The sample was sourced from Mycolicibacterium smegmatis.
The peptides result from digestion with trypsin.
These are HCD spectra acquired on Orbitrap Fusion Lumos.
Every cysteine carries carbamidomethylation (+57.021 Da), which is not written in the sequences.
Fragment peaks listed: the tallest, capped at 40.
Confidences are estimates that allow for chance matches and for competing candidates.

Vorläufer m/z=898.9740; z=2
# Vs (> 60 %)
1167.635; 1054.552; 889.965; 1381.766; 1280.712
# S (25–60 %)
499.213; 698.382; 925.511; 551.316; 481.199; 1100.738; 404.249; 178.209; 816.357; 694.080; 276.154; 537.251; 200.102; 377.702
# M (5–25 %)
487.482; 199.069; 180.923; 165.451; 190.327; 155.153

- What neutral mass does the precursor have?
  1795.933 Da. Working: subtract the proton mass 1.00728 from the m/z, then multiply by 2.

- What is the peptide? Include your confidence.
  ESAQTLLENLFFKEK
Est. probability: 99%
Close rivals: none

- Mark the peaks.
  199.07: b2-H2O; 200.10: AQ internal; 276.15: y2; 404.25: y3; 499.21: b5-H2O; 551.32: y4; 698.38: y5; 889.97: precursor-H2O^2+; 925.51: y7; 1054.55: y8; 1167.64: y9; 1280.71: y10; 1381.77: y11

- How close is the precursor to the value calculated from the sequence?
  Calculated m/z: 898.9751; error: -1.2 ppm.

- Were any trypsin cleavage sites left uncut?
  The number of missed sites is 1: after K13.